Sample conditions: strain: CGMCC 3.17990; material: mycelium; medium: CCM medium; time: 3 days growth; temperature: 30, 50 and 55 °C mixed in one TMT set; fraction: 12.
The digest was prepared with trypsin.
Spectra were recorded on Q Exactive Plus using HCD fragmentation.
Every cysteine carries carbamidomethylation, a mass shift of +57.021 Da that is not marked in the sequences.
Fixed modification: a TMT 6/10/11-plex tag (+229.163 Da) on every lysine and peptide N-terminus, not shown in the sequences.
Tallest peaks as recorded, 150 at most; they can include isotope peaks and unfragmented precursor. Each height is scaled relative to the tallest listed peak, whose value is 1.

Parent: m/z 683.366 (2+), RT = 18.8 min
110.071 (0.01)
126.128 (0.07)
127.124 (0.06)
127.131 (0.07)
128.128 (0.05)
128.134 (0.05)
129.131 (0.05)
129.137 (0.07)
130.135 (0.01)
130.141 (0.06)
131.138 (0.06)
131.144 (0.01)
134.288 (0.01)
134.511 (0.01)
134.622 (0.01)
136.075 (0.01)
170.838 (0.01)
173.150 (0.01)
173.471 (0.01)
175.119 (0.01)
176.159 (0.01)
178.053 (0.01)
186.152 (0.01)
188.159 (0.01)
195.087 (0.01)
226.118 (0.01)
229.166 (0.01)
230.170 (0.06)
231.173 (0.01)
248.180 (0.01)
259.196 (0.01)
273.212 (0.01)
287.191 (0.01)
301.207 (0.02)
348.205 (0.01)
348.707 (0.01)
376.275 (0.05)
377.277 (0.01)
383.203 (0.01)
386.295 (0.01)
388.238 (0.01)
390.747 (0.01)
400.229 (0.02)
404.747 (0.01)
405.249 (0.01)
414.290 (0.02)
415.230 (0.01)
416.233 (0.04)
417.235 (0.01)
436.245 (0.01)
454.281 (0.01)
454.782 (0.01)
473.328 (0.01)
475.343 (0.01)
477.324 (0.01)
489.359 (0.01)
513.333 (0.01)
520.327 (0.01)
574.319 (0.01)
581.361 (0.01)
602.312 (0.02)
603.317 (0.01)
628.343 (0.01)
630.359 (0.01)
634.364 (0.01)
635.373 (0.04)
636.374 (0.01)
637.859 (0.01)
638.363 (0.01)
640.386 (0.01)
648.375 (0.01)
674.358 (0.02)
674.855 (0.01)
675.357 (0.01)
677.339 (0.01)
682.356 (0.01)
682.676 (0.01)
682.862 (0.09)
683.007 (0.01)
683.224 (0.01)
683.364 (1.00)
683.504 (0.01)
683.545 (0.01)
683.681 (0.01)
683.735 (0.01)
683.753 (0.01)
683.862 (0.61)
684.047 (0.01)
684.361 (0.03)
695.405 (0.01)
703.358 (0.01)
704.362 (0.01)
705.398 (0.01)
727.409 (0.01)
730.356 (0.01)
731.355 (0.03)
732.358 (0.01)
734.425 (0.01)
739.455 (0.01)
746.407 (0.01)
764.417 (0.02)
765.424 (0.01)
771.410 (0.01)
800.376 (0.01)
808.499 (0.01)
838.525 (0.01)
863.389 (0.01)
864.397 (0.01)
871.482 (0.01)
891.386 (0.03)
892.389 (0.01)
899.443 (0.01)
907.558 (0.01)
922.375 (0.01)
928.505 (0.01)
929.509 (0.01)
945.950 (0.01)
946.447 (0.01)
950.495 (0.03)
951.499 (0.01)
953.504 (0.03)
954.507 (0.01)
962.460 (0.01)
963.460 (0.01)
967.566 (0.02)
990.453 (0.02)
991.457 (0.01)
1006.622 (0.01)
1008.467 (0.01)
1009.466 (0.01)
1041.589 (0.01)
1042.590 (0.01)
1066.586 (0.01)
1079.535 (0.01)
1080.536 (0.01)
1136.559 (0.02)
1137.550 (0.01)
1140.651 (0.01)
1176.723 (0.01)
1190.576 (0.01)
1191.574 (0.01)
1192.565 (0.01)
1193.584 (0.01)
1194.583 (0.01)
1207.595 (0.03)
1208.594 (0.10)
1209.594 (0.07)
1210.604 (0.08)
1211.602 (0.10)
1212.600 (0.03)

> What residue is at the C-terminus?
Lysine, i.e. K.

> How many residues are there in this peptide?
It has 7 residues.

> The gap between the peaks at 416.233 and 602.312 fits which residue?
The observed gap, 186.079, agrees with the residue mass of tryptophan (W), 186.079.

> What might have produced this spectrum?
* GEWECVK	0.99

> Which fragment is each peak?
126.128 -> reporter; 127.124 -> reporter; 127.131 -> reporter; 128.128 -> reporter; 128.134 -> reporter; 129.131 -> reporter; 129.137 -> reporter; 130.135 -> reporter; 130.141 -> reporter; 131.138 -> reporter; 131.144 -> reporter; 230.170 -> intact tag; 231.173 -> intact tag isotope; 259.196 -> a1; 287.191 -> b1; 376.275 -> y1; 377.277 -> y1 isotope; 388.238 -> a2; 416.233 -> b2; 417.235 -> b2 isotope; 475.343 -> y2; 574.319 -> a3; 602.312 -> b3; 603.317 -> b3 isotope; 635.373 -> y3; 636.374 -> y3 isotope; 674.358 -> prec-18^2; 674.855 -> prec-18^2 isotope; 675.357 -> prec-18^2 2nd isotope; 683.364 -> prec^2; 703.358 -> a4; 704.362 -> a4 isotope; 731.355 -> b4; 732.358 -> b4 isotope; 746.407 -> y4-18; 764.417 -> y4; 765.424 -> y4 isotope; 863.389 -> a5; 864.397 -> a5 isotope; 891.386 -> b5; 892.389 -> b5 isotope; 950.495 -> y5; 951.499 -> y5 isotope; 962.460 -> a6; 963.460 -> a6 isotope; 990.453 -> b6; 991.457 -> b6 isotope; 1079.535 -> y6; 1080.536 -> y6 isotope